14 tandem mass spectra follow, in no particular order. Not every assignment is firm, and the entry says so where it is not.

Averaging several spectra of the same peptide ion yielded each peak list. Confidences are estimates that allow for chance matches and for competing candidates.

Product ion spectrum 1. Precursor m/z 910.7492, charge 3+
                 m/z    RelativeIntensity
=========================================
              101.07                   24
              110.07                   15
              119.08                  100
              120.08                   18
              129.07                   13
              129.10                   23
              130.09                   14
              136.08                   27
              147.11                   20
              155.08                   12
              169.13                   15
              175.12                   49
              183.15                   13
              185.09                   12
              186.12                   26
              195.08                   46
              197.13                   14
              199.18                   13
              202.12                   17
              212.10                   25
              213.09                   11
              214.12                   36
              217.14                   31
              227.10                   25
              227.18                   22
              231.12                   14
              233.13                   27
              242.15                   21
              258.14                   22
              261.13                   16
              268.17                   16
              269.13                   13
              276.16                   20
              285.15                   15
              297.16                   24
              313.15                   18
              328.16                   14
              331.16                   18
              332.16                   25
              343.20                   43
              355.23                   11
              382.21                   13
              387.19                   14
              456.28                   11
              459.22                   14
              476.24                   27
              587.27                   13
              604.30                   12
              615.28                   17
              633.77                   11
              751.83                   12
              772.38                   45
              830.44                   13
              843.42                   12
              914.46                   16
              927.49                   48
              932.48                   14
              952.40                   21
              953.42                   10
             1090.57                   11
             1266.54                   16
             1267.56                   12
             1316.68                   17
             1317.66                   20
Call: TQTGALIMIFDSADGAADAAPAQAEEK + a potassium ion in place of a proton (+37.956 Da) (site open)
Assignment confidence: 90%
Protein match: Dihydrolipoyllysine-residue acetyltransferase component of pyruvate dehydrogenase complex (aceF, P06959)
Annotation: 772.38 -> y7, 343.20 -> int(TGAL), 476.24 -> y4, 212.10 -> b2-H2O, 297.16 -> int(PAQ), 101.07 -> Imm-Q, 129.10 -> y1-H2O, 258.14 -> y2-H2O, 242.15 -> int(GAL), 147.11 -> y1, 276.16 -> y2, 331.16 -> b3, 120.08 -> Imm-F, 313.15 -> b3-H2O, 202.12 -> a2, 914.46 -> y9, 130.09 -> y1-NH3, 387.19 -> y3-H2O, 459.22 -> b5, 587.27 -> y5-NH3, 604.30 -> y5, 843.42 -> y8, 213.09 -> b2-NH3, 355.23 -> int(GALI)

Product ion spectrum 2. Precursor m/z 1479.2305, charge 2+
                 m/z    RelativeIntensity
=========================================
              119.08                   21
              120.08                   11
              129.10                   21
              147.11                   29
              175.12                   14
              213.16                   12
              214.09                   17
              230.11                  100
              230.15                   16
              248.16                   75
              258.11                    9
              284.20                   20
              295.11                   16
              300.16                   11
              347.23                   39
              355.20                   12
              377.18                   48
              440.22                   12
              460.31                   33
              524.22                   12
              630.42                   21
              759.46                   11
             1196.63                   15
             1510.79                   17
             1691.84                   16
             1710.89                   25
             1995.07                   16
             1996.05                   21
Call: TQFM[+15.9949]GPEGVANVSLSNIAGESAEGLLVTK, carrying a sodium ion in place of a proton (+21.982 Da) at an undetermined site
Assignment confidence: 90%
Protein match: Leu/Ile/Val-binding protein (livJ, P0AD96)
Annotation: 230.11 -> b2, 248.16 -> y2, 377.18 -> b3, 347.23 -> y3, 460.31 -> y4, 147.11 -> y1, 1710.89 -> y17, 129.10 -> y1-H2O, 1996.05 -> y20 iso1, 630.42 -> y6, 284.20 -> int(GLL), 1510.79 -> y15, 230.15 -> y2-H2O, 295.11 -> int(FM[+15.9949]), 1995.07 -> y20, 1196.63 -> y12, 524.22 -> b4, 213.16 -> int(LV), 120.08 -> Imm-F, 759.46 -> y7, 300.16 -> int(EGL), 258.11 -> int(AEG)

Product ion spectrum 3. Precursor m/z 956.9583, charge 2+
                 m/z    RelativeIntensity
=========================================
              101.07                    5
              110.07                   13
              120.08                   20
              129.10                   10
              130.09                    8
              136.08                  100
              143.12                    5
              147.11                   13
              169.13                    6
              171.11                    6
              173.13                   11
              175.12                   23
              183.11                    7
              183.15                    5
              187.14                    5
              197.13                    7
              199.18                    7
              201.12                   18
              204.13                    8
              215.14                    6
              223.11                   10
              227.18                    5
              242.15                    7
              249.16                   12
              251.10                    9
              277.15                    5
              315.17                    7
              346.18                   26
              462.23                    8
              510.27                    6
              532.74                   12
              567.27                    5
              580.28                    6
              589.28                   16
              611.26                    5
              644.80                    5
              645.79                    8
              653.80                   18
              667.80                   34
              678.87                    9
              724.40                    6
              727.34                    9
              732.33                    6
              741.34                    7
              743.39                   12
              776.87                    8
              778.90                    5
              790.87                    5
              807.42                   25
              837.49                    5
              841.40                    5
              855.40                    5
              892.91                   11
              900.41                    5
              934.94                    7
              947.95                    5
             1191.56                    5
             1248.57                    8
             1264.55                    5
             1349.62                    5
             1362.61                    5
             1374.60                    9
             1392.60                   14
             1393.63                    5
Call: ISYISTGGGAFLEFVEGK with a potassium ion in place of a proton (+37.956 Da) (unlocalised)
Assignment confidence: 90%
Protein match: Phosphoglycerate kinase (pgk, P0A799)
Annotation: 136.08 -> Imm-Y, 346.18 -> b3-H2O, 120.08 -> Imm-F, 201.12 -> b2, 147.11 -> y1, 173.13 -> a2, 129.10 -> y1-H2O, 204.13 -> y2, 1248.57 -> y12, 130.09 -> y1-NH3, 183.11 -> b2-H2O, 1191.56 -> y11, 841.40 -> y7-H2O, 947.95 -> precursor-H2O++, 900.41 -> y17++, 1349.62 -> y13

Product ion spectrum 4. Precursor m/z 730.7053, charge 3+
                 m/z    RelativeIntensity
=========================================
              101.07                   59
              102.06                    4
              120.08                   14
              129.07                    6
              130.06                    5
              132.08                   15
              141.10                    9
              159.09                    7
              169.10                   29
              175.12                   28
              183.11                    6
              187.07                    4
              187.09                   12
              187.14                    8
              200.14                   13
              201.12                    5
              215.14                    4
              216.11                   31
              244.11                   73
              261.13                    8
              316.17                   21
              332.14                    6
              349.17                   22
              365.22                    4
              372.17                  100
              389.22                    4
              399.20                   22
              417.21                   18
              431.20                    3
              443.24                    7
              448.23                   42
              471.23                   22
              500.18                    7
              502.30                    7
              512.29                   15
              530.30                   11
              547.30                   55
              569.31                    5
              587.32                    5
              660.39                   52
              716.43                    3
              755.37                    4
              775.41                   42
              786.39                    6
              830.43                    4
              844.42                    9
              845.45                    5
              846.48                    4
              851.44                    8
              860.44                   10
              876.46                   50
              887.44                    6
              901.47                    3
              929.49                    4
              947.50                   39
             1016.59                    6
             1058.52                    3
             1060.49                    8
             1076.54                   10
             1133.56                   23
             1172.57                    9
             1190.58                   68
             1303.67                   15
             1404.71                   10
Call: GWQVPAFTLGGEATDIVVM[+43.0058]R
Assignment confidence: 99%
Theoretical neutral mass: 2189.0939 Da
Residues the ladder does not order: G1-W2, P5-F7
Annotation: 372.17 -> b3, 244.11 -> b2, 1190.58 -> y11, 101.07 -> Imm-Q, 547.30 -> y4, 660.39 -> y5, 876.46 -> y7, 775.41 -> y6, 448.23 -> y3, 947.50 -> y8, 216.11 -> a2, 169.10 -> int(PA), 175.12 -> y1, 1133.56 -> y10, 349.17 -> y2, 471.23 -> b4, 316.17 -> int(PAF), 417.21 -> int(PAFT), 1303.67 -> y12, 120.08 -> Imm-F, 530.30 -> int(PAFTL), 1404.71 -> y13, 860.44 -> y16++, 1076.54 -> y9, 141.10 -> int(PA-CO), 1172.57 -> y11-H2O, 851.44 -> y16-H2O++, 187.14 -> int(TL-CO), 159.09 -> Imm-W, 443.24 -> a4, 887.44 -> b8, 332.14 -> y2-NH3, 786.39 -> b7, 587.32 -> int(PAFTLG), 187.07 -> int(GE), 215.14 -> int(TL), 929.49 -> y8-H2O, 102.06 -> Imm-E, 431.20 -> y3-NH3, 901.47 -> y17-NH3++

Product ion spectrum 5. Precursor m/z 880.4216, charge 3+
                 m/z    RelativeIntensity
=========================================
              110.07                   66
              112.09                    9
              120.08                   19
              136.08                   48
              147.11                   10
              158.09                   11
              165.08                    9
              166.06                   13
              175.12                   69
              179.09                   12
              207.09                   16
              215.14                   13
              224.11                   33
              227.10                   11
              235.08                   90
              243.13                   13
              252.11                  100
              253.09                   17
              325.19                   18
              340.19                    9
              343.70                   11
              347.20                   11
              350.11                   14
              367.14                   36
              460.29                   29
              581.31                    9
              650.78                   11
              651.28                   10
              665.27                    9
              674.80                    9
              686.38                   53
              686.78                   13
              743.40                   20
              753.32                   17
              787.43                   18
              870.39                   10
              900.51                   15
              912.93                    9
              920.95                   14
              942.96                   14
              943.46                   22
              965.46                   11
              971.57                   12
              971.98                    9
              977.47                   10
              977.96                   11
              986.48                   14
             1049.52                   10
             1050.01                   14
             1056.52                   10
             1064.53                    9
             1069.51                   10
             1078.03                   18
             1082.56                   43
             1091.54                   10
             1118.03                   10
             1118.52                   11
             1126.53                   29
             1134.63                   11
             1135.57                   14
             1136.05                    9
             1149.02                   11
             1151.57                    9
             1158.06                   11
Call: NHDTGVSPVFAGGVEYAITPEIATR with a potassium ion in place of a proton (+37.956 Da) (unlocalised)
Assignment confidence: 90%
Protein match: Outer membrane protein A (ompA, P0A910)
Annotation: 252.11 -> b2, 235.08 -> b2-NH3, 175.12 -> y1, 110.07 -> Imm-H, 686.38 -> y6, 136.08 -> Imm-Y, 367.14 -> b3, 224.11 -> a2, 460.29 -> y4, 120.08 -> Imm-F, 787.43 -> y7, 1078.03 -> y21-NH3++, 753.32 -> b15++, 253.09 -> int(HD), 900.51 -> y8, 350.11 -> b3-NH3, 1050.01 -> y20-NH3++ iso1, 215.14 -> int(IT), 243.13 -> int(EI), 971.57 -> y9, 1134.63 -> y10, 158.09 -> y1-NH3, 227.10 -> int(PE), 347.20 -> y3, 343.70 -> y6++, 1049.52 -> y20-NH3++, 870.39 -> b17++, 112.09 -> Imm-R-NH3, 340.19 -> int(PEI)

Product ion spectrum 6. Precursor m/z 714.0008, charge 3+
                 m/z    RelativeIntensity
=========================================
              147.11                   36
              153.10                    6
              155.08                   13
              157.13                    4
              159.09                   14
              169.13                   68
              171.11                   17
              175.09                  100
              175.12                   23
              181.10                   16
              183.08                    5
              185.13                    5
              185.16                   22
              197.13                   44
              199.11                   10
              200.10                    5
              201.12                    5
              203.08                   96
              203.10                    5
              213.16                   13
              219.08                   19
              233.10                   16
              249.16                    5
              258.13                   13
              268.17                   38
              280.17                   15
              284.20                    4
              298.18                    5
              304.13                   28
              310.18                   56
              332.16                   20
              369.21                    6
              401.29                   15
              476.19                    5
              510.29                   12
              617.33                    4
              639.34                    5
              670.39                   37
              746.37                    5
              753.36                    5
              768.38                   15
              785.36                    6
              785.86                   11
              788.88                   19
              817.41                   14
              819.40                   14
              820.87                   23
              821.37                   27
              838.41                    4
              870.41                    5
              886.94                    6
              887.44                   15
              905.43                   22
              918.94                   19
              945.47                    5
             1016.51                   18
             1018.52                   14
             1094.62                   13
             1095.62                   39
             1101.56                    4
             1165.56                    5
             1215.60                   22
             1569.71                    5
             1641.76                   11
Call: AMTPVAWW[+31.9898]M[+15.9949]LHEETVYK
Assignment confidence: 50%
Lower-ranked matches: AMTPVAW[+31.9898]WM[+15.9949]LHEETVYK, probability 50%
Same sequence; the site is what is uncertain.
Protein match: Acid stress chaperone HdeB (hdeB, P0AET2)
Annotation for the first candidate: 175.09 -> a2, 203.08 -> b2, 169.13 -> int(PV-CO), 310.18 -> y2, 197.13 -> int(PV), 268.17 -> int(PVA), 147.11 -> y1, 304.13 -> b3, 821.37 -> y12++ iso1, 820.87 -> y12++, 905.43 -> y7, 788.88 -> y12-CH4SO++, 918.94 -> y14++, 171.11 -> int(VA), 233.10 -> int(MT), 181.10 -> int(TP-H2O), 768.38 -> y6, 887.44 -> y7-H2O, 280.17 -> int(TPV-H2O), 159.09 -> Imm-W, 1018.52 -> y8, 258.13 -> int(AW), 510.29 -> y4, 199.11 -> int(TP), 369.21 -> int(TPVA), 886.94 -> y14-CH4SO++, 785.36 -> y11++, 201.12 -> int(TV), 1569.71 -> y11, 753.36 -> y11-CH4SO++, 298.18 -> int(TPV), 639.34 -> y5, 870.41 -> y13++, 1165.56 -> y9, 476.19 -> int(AWW[+31.9898]), 838.41 -> y13-CH4SO++, 1101.56 -> y9-CH4SO

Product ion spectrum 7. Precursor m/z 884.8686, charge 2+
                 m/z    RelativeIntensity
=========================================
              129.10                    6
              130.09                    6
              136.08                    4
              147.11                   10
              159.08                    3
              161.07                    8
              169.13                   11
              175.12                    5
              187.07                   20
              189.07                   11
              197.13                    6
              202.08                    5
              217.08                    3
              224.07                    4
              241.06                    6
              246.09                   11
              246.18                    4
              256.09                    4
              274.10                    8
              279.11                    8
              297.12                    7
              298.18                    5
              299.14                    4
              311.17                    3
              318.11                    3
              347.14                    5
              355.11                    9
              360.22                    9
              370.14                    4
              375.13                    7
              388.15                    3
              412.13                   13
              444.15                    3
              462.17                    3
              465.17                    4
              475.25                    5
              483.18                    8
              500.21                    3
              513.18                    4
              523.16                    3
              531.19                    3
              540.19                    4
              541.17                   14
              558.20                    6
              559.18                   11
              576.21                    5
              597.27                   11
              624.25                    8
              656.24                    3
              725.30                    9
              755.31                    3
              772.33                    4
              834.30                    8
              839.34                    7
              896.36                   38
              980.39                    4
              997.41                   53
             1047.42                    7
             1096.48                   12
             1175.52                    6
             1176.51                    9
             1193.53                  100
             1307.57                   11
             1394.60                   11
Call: GMGESNPVTGNTC[+45.9877]DNVK
Assignment confidence: 99%
Theoretical neutral mass: 1767.7226 Da
Protein match: Outer membrane protein A (ompA, P0A910)
Residues the ladder does not order: G1-M2
Annotation: 1193.53 -> y11, 997.41 -> y9, 896.36 -> y8, 187.07 -> int(GE), 1096.48 -> y10, 597.27 -> y11++, 169.13 -> int(PV-CO), 1394.60 -> y13, 246.09 -> b3, 1307.57 -> y12, 189.07 -> b2, 559.18 -> b6-NH3, 147.11 -> y1, 725.30 -> y6, 1176.51 -> y11-NH3, 360.22 -> y3, 624.25 -> y5, 274.10 -> int(GES), 161.07 -> a2, 839.34 -> y7, 375.13 -> b4, 197.13 -> int(PV), 129.10 -> y1-H2O, 130.09 -> y1-NH3, 1175.52 -> y11-H2O, 558.20 -> b6-H2O, 576.21 -> b6, 298.18 -> int(PVT), 347.14 -> a4, 475.25 -> y4, 202.08 -> int(SN), 299.14 -> int(SNP), 980.39 -> y9-NH3, 256.09 -> int(GES-H2O), 772.33 -> b8, 246.18 -> y2, 159.08 -> int(TG), 462.17 -> b5, 318.11 -> int(MGE), 388.15 -> int(GESN), 444.15 -> b5-H2O, 755.31 -> b8-NH3, 656.24 -> b7-NH3, 217.08 -> int(ES), 311.17 -> int(NPV)

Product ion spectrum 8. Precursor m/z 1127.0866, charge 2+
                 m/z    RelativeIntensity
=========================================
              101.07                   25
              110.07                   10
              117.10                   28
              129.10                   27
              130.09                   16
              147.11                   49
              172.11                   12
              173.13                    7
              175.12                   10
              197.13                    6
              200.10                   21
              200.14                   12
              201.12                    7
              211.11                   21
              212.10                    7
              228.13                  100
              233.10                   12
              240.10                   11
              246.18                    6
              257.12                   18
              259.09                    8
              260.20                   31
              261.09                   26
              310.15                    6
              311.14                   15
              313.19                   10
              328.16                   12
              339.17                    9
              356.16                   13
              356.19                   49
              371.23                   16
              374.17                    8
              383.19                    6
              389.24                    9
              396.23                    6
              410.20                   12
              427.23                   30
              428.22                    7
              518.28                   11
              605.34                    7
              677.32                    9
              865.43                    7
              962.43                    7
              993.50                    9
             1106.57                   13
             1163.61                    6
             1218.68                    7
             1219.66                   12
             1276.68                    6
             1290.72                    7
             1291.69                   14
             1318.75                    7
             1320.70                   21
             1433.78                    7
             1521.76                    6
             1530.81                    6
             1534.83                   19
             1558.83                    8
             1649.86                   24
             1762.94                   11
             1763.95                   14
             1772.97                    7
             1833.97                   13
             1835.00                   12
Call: VQQAIDTITLLQM[+15.9949]EIEELK with a sodium ion in place of a proton (+21.982 Da); the site is not settled
Assignment confidence: 90%
Protein match: Cell division protein ZapB (zapB, P0AF36)
Annotation: 228.13 -> b2, 356.19 -> b3, 147.11 -> y1, 260.20 -> y2, 427.23 -> b4, 129.10 -> y1-H2O, 101.07 -> Imm-Q, 1649.86 -> y14-CH4SO, 211.11 -> b2-NH3, 1320.70 -> y11-CH4SO, 1534.83 -> y13-CH4SO, 130.09 -> y1-NH3, 371.23 -> y3-H2O, 1763.95 -> y15-CH4SO iso1, 1833.97 -> y16-CH4SO, 1106.57 -> y9-CH4SO, 1835.00 -> y16-CH4SO iso1, 328.16 -> int(QQA), 200.14 -> a2, 1219.66 -> y10-CH4SO, 410.20 -> b4-NH3, 518.28 -> y4, 1762.94 -> y15-CH4SO, 313.19 -> int(QAI), 339.17 -> b3-NH3, 993.50 -> y8-CH4SO, 389.24 -> y3, 1558.83 -> b14-CH4SO, 865.43 -> y7-CH4SO, 1433.78 -> y12-CH4SO

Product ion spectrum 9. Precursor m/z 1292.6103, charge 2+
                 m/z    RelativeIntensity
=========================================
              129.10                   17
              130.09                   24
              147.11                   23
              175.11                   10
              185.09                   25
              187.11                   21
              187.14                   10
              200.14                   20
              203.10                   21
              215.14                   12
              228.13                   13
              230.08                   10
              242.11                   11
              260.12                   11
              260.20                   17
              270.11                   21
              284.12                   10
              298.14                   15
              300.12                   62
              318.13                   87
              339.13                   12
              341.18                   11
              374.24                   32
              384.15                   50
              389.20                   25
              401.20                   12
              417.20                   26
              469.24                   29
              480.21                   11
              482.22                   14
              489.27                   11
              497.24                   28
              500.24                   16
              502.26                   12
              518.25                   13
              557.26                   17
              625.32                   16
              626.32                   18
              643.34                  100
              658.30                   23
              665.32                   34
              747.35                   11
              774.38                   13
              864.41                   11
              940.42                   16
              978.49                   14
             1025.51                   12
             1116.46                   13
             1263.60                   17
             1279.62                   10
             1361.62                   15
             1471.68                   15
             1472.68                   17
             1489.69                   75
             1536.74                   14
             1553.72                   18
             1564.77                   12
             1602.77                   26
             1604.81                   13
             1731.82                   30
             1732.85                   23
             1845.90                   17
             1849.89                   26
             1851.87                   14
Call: TTDVTGTIELPEGVEM[+15.9949]VMPGDNIK with a sodium ion in place of a proton (+21.982 Da); the site is not settled
Assignment confidence: 98%
Annotation: 643.34 -> y6, 318.13 -> b3, 1489.69 -> y14-CH4SO, 300.12 -> b3-H2O, 384.15 -> int(PGDN), 374.24 -> y3, 1731.82 -> y16-CH4SO, 497.24 -> int(PGDNI), 1602.77 -> y15-CH4SO, 417.20 -> b4, 185.09 -> b2-H2O, 389.20 -> a4, 130.09 -> y1-NH3, 1732.85 -> y16-CH4SO iso1, 658.30 -> b7-H2O, 147.11 -> y1, 270.11 -> int(PGD), 203.10 -> b2, 200.14 -> int(NI-CO), 626.32 -> y6-NH3, 1553.72 -> y14, 260.20 -> y2, 557.26 -> b6-H2O, 1263.60 -> y12-CH4SO, 129.10 -> y1-H2O, 625.32 -> y6-H2O, 500.24 -> b5-H2O, 518.25 -> b5, 774.38 -> y7, 228.13 -> int(NI), 215.14 -> int(TI), 401.20 -> int(GTIE), 260.12 -> int(TGT), 489.27 -> y4, 242.11 -> int(TGT-H2O), 284.12 -> int(PEG), 175.11 -> a2, 230.08 -> int(DN), 187.14 -> int(TI-CO)

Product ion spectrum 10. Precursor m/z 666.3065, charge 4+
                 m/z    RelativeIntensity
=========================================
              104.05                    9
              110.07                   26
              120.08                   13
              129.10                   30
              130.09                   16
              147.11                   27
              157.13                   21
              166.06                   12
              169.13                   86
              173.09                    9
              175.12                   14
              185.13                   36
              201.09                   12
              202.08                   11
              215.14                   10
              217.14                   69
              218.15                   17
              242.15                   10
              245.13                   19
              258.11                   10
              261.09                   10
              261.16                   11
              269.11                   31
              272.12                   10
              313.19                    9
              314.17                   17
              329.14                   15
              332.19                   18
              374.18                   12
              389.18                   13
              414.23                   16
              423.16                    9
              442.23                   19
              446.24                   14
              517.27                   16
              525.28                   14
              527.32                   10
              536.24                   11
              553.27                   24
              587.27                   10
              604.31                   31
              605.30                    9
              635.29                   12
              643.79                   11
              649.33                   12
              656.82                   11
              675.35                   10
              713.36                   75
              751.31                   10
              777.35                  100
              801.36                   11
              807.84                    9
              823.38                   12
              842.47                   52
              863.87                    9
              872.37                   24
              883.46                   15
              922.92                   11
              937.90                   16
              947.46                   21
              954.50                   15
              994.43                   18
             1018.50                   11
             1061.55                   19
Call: LMEIAQQQHAQQQTAGADASANNAK with a potassium ion in place of a proton (+37.956 Da); the site is not settled
Assignment confidence: 90%
Protein match: Chaperone protein DnaK (dnaK, P0A6Y8)
Annotation: 217.14 -> a2, 604.31 -> y6, 129.10 -> y1-H2O, 147.11 -> y1, 110.07 -> Imm-H, 245.13 -> b2, 332.19 -> y3, 994.43 -> b18++, 218.15 -> y2, 517.27 -> y5, 130.09 -> y1-NH3, 446.24 -> y4, 675.35 -> y7, 587.27 -> y6-NH3, 258.11 -> int(ADA), 104.05 -> Imm-M, 605.30 -> y6 iso1, 313.19 -> int(IAQ)

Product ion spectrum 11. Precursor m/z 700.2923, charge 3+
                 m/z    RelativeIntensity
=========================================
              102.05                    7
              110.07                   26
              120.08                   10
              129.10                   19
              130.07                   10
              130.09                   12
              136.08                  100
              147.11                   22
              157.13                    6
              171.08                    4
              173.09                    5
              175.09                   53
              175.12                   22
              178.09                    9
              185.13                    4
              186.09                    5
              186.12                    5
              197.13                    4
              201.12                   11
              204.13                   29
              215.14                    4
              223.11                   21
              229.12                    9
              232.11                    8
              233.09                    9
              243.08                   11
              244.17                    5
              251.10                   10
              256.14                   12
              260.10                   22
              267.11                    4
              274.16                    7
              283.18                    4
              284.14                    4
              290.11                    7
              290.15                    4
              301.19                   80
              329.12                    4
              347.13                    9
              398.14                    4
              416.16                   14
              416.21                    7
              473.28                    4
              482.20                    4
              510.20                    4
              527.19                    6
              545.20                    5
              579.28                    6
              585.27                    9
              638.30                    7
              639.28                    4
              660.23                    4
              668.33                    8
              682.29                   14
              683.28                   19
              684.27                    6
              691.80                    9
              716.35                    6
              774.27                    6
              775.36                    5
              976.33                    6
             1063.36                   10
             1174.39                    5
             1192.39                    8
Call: [+14.0157]-YSGWVESSDNDEHYDPGK
Assignment confidence: 90%
Theoretical neutral mass: 2097.8552 Da
Protein match: Protease 7 (ompT, P09169)
Residues the ladder does not order: S2-E6, S7-E12
Annotation: 136.08 -> Imm-Y, 301.19 -> y3, 204.13 -> y2, 110.07 -> Imm-H, 147.11 -> y1, 129.10 -> y1-H2O, 682.29 -> y12++, 416.16 -> int(HYD), 130.09 -> y1-NH3, 201.12 -> int(VE-CO), 229.12 -> int(VE), 178.09 -> b1, 102.05 -> Imm-E, 416.21 -> y4, 579.28 -> y5, 716.35 -> y6, 545.20 -> int(DEHY), 186.12 -> y2-H2O, 267.11 -> int(EH), 290.15 -> y5++, 283.18 -> y3-H2O

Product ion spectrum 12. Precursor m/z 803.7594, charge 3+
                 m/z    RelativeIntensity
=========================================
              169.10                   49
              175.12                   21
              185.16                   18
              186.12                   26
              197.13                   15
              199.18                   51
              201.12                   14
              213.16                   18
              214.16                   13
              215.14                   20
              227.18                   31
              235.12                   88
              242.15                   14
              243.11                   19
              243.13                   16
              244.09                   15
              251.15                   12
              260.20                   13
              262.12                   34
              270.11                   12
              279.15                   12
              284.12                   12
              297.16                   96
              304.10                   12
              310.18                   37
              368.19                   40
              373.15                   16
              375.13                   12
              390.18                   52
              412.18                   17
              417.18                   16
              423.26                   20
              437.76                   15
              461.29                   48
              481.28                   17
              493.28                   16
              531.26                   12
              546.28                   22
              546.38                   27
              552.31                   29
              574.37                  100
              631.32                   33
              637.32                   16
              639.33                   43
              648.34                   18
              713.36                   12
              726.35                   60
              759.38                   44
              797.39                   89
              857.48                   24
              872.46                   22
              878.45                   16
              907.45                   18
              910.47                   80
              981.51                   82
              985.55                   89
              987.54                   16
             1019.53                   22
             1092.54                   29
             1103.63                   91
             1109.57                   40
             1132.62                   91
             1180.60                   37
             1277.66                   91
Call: LLPHIPADQFPAQALAC[+71.0371]ELYK
Assignment confidence: 99%
Theoretical neutral mass: 2408.2562 Da
Protein match: Tryptophanase (tnaA, P0A853)
Residues the ladder does not order: P3-H4, P6-D8, Y20-K21
Annotation: 574.37 -> b5, 297.16 -> int(PAQ), 1277.66 -> y11, 1132.62 -> b10, 797.39 -> y6, 985.55 -> b9, 235.12 -> int(PH), 981.51 -> y8, 910.47 -> y7, 726.35 -> y5, 199.18 -> a2, 169.10 -> int(PA), 461.29 -> b4, 639.33 -> y11++, 368.19 -> int(PAQA), 1109.57 -> y9, 310.18 -> y2, 1180.60 -> y10, 631.32 -> int(PHIPAD), 227.18 -> b2, 552.31 -> y4, 1092.54 -> y9-NH3, 546.38 -> a5, 857.48 -> b8, 546.28 -> y9-H2O++, 423.26 -> y3, 215.14 -> int(EL-CO), 481.28 -> int(PAQAL), 412.18 -> int(PADQ), 417.18 -> int(C[+71.0371]EL), 493.28 -> b9++, 243.13 -> int(EL), 244.09 -> int(DQ), 304.10 -> int(C[+71.0371]E), 284.12 -> int(PAD), 375.13 -> int(AC[+71.0371]E), 251.15 -> int(HI)

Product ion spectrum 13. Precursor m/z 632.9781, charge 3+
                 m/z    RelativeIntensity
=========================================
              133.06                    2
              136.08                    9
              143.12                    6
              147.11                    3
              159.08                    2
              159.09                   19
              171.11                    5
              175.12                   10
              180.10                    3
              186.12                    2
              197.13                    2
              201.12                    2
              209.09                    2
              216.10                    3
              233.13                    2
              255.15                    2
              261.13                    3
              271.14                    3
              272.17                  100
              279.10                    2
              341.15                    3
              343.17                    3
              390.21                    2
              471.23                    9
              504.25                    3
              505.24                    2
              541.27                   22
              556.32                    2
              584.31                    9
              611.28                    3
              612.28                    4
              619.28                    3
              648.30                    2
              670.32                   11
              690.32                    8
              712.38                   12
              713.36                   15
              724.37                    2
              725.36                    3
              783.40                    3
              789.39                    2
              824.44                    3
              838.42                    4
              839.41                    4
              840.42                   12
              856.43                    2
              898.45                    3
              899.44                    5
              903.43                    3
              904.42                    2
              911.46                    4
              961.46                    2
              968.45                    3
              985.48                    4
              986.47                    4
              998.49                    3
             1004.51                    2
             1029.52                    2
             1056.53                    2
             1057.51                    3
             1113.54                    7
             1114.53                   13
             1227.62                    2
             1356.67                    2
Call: RADQIQ[+0.9840]WSAGIEPGDPR
Assignment confidence: 99%
Theoretical neutral mass: 1895.9126 Da
Protein match: Isocitrate lyase (aceA, P0A9G6)
Residues the ladder does not order: R1-D3, P13-D15
Annotation: 272.17 -> y2, 541.27 -> y5, 159.09 -> Imm-W, 713.36 -> b6, 1114.53 -> b10, 840.42 -> y8, 670.32 -> y6, 175.12 -> y1, 471.23 -> b4, 584.31 -> b5, 143.12 -> int(GI-CO), 171.11 -> int(GI), 899.44 -> b7, 911.46 -> y9, 986.47 -> b8, 1057.51 -> b9, 998.49 -> y10, 216.10 -> int(SAG), 783.40 -> y7, 343.17 -> b3, 968.45 -> b8-H2O, 271.14 -> y5++, 556.32 -> a5, 255.15 -> y2-NH3, 1356.67 -> b12, 159.08 -> int(SA), 648.30 -> y12-H2O++, 1227.62 -> b11, 1029.52 -> a9

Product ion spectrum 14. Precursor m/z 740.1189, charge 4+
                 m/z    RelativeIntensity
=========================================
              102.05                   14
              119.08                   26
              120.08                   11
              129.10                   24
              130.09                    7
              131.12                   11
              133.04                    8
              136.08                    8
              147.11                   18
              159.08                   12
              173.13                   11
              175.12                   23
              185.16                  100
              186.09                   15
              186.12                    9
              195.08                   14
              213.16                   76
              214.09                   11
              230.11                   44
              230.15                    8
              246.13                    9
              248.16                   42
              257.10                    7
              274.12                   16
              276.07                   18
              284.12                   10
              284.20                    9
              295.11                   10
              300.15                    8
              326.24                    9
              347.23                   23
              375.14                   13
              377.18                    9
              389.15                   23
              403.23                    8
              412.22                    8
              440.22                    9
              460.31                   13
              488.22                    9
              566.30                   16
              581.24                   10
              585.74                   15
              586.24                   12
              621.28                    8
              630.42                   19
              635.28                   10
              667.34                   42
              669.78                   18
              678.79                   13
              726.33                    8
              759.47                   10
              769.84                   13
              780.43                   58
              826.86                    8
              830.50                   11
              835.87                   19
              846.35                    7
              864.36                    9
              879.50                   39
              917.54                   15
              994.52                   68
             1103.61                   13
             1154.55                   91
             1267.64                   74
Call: TQFM[+15.9949]GPEGVANVSLSNIAGESAEGLLVTK plus a sodium ion in place of a proton (+21.982 Da), site not determined
Assignment confidence: 90%
Protein match: Leu/Ile/Val-binding protein (livJ, P0AD96)
Annotation: 230.11 -> b2, 248.16 -> y2, 129.10 -> y1-H2O, 347.23 -> y3, 630.42 -> y6, 147.11 -> y1, 917.54 -> y9, 102.05 -> Imm-E, 460.31 -> y4, 1103.61 -> y11, 120.08 -> Imm-F, 830.50 -> y8, 759.47 -> y7, 581.24 -> b5, 377.18 -> b3, 230.15 -> y2-H2O, 130.09 -> y1-NH3

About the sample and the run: The biological material was derived from Escherichia coli. Fragment ions were generated by HCD.